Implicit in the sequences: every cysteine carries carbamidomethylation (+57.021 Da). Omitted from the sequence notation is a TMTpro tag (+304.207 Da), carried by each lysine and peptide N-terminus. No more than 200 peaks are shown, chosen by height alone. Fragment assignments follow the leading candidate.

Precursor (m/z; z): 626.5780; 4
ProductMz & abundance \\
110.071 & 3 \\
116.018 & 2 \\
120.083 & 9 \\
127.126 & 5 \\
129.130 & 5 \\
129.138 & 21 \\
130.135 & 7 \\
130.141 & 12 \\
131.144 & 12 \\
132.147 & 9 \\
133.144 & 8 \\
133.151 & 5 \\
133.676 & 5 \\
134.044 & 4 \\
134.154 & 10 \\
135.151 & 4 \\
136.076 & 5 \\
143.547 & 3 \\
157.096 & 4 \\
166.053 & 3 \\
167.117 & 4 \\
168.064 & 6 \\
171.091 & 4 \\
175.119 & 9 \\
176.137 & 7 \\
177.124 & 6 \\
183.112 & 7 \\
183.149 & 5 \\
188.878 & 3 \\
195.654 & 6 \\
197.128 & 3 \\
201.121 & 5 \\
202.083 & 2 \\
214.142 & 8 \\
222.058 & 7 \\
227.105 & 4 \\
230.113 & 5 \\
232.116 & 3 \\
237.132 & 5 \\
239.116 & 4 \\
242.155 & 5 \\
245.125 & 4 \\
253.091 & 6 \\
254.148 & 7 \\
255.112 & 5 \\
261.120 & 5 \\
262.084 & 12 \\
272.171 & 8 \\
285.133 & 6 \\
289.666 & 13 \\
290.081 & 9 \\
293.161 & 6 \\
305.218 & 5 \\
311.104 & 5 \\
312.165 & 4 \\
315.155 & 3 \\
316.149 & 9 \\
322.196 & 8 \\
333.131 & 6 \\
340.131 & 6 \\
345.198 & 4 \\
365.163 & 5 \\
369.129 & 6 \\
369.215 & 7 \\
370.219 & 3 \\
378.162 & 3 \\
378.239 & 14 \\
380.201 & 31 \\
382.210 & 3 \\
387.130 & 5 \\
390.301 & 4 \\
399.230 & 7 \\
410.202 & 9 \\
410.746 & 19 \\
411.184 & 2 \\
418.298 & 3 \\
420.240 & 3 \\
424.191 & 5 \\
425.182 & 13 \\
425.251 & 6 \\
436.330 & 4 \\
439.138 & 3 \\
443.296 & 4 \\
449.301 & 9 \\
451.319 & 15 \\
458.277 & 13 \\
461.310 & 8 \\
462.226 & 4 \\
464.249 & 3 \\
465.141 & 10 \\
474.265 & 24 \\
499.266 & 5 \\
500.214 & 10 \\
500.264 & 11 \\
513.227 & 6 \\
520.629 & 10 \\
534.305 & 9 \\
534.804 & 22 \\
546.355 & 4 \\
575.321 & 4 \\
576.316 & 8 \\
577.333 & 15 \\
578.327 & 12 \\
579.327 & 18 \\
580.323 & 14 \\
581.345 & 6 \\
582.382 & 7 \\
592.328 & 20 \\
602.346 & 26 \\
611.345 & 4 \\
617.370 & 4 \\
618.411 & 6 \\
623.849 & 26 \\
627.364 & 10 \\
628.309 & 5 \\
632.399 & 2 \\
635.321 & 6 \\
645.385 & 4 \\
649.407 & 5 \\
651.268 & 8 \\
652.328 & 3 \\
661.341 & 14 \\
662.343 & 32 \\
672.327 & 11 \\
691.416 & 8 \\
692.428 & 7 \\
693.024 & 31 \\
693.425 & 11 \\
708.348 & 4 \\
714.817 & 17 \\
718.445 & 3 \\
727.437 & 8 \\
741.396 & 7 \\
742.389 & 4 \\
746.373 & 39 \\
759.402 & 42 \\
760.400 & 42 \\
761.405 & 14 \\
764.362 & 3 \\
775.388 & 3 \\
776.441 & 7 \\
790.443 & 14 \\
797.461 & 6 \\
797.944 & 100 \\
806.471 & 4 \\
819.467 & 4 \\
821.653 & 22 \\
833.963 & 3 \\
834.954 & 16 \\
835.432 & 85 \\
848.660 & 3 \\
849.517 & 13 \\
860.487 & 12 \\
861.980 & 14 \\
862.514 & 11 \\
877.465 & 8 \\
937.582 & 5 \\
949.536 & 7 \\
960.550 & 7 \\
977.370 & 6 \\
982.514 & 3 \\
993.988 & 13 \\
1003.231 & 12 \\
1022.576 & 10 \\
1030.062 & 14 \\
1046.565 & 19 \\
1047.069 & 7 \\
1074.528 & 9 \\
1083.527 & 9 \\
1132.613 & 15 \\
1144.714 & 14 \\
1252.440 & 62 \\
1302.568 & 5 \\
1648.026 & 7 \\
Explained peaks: 175.119 y1 +R, 462.226 y4 +AES, 575.321 y5 +L, 662.343 y6 +S, 759.402 y7 +P, 380.201 y7++, 418.298 b1 +L, 578.327 b2 +C, 691.416 b3 +L, 819.467 b4 +Q, 1132.613 b7 +QGQ, 245.125 y2-NH3, 741.396 y7-H2O, 390.301 a1, 127.126 reporter, 129.130 reporter, 129.138 reporter, 130.135 reporter, 130.141 reporter, 131.144 reporter, 132.147 reporter, 133.144 reporter, 133.151 reporter, 134.154 reporter, 135.151 reporter
Rank 1: LCLQQGQLCEPLPSLAESR
ID confidence: fairly high
Mods: only the fixed ones
Elemental formula: C100[13C]7H180N28[15N]2O34S2
Calculated monoisotopic mass: 2502.2895 Da
Mass error: -2.6 ppm
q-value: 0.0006
Protein match: Nicotinate phosphoribosyltransferase (NAPRT, Q6XQN6)
Position in protein: 476-494
Protein's organism: Homo sapiens
Residues the ladder does not order: Q5-Q7, L8-L12, A16-S18

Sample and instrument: Species of origin: Homo sapiens. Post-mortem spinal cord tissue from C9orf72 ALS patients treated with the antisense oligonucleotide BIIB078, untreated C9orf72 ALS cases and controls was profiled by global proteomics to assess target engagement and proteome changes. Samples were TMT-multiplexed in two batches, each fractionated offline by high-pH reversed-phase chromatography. Conditions of this sample: run type: fraction series; material: spinal cord tissue; extract: high-pH reversed-phase peptide fraction; fraction: 87. Digest: trypsin. Precursors were fragmented using HCD; instrument: Orbitrap Astral.